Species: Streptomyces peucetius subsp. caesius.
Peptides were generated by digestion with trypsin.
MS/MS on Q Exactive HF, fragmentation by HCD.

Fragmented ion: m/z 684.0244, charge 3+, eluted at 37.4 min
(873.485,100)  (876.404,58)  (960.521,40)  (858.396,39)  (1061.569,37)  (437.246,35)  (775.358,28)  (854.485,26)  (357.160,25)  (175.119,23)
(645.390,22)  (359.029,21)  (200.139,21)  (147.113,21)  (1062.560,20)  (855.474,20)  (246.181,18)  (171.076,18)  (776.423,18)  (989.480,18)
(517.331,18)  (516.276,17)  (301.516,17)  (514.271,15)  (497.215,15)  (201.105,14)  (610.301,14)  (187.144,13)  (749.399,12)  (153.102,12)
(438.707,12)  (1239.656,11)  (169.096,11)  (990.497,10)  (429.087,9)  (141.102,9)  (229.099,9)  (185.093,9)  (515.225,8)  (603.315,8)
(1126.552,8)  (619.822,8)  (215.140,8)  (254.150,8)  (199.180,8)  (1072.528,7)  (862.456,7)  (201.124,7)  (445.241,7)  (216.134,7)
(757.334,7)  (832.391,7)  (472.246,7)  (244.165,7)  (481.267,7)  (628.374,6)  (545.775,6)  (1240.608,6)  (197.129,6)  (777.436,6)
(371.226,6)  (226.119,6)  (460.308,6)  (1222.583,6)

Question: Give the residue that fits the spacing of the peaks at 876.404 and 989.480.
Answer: Delta = 113.076; match: leucine or isoleucine (L/I) (residue mass 113.084).

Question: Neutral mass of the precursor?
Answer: (m/z − 1.00728) × 3 = 2049.051 Da.

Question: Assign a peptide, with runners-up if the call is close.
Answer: KSASAASGDTLTSPMQGTIVK
Confidence: firm

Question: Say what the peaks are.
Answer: 147.11 y1; 185.09 internal SP; 187.14 internal TL-CO; 197.13 internal TL-H2O; 201.11 internal PM-CO; 215.14 internal TL; 216.13 b2; 229.10 internal PM; 246.18 y2; 357.16 internal PMQ; 371.23 internal GTIV; 437.25 y8++; 438.71 b10++; 445.24 b5; 460.31 y4; 472.25 y9-NH3++; 515.23 internal PMQGT; 516.28 b6; 517.33 y5; 545.78 b12++; 603.32 b7; 628.37 y6-NH3; 645.39 y6; 775.36 b9; 776.42 y7; 855.47 y8-H2O; 858.40 b10-H2O; 873.49 y8; 876.40 b10; 960.52 y9; 989.48 b11; 1061.57 y10; 1072.53 b12-H2O

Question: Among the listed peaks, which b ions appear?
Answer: b2, b5, b6, b7, b9, b10, b11 and b12.

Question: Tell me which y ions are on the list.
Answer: y1, y2, y4, y5, y6, y7, y8, y9 and y10.